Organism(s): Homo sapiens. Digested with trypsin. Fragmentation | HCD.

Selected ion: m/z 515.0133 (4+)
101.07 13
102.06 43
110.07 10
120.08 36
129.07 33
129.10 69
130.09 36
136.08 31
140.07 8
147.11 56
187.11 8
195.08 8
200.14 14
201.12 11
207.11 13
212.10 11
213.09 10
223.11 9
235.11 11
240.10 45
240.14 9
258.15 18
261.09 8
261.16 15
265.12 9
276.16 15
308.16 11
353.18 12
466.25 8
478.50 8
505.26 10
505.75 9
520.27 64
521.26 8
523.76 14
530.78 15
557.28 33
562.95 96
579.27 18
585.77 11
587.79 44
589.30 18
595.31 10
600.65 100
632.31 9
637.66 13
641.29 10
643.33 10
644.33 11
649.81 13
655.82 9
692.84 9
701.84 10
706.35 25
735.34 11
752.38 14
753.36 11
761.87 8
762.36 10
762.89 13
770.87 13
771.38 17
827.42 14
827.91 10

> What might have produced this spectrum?
1) EQLQRDIQERNEEIEK	almost certain, 99%

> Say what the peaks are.
Q immonium = 101.07, a1 = 102.06, y1-H2O = 129.10, y1-NH3 = 130.09, y1 = 147.11, b2-H2O = 240.10, y2-H2O = 258.15, y2 = 276.16, b3-H2O = 353.18, y12+++ = 520.27, y8++ = 523.76, y13+++ = 562.95, y9-NH3++ = 579.27, y9++ = 587.79, y14+++ = 600.65, y15+++ = 643.33, y10++ = 644.33, y11-H2O++ = 692.84, y11++ = 701.84, b6-H2O = 752.38, b12-NH3++ = 761.87, b12-NH3++ isotope = 762.36, y12-NH3++ = 771.38

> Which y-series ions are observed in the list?
y1, y2, y8, y9, y10, y11, y12, y13, y14 and y15.

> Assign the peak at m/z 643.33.
The ion y15+++ gives the peak at m/z 643.33; it corresponds to the last 15 residues (QLQRDIQERNEEIEK), charge 3+.

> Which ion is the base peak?
It is y14+++ at m/z 600.65: the last 14 residues (LQRDIQERNEEIEK), charge 3+.